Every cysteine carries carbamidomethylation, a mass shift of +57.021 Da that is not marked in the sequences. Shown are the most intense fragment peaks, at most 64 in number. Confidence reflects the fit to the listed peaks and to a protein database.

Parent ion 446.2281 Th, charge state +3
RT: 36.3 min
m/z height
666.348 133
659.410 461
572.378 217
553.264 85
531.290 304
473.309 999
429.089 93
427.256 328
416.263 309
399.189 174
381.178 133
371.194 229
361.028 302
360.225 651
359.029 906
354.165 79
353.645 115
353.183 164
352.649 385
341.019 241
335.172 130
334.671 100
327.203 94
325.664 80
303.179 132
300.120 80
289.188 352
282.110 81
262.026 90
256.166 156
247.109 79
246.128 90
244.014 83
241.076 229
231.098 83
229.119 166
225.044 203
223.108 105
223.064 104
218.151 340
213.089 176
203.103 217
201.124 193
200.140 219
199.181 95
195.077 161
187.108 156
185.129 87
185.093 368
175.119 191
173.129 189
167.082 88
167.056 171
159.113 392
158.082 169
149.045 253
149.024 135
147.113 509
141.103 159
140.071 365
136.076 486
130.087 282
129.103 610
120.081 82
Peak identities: nothing assigned
Likeliest peptide: not identified

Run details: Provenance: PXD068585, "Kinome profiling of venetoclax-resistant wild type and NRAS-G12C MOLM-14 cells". The sample is from Homo sapiens. Experimental condition: strain: MOLM-14; material: cells; genotype: NRAS G12C; extract: multiplexed kinase inhibitor bead enrichment. The digesting enzyme was trypsin. Measured on Q Exactive HF (HCD).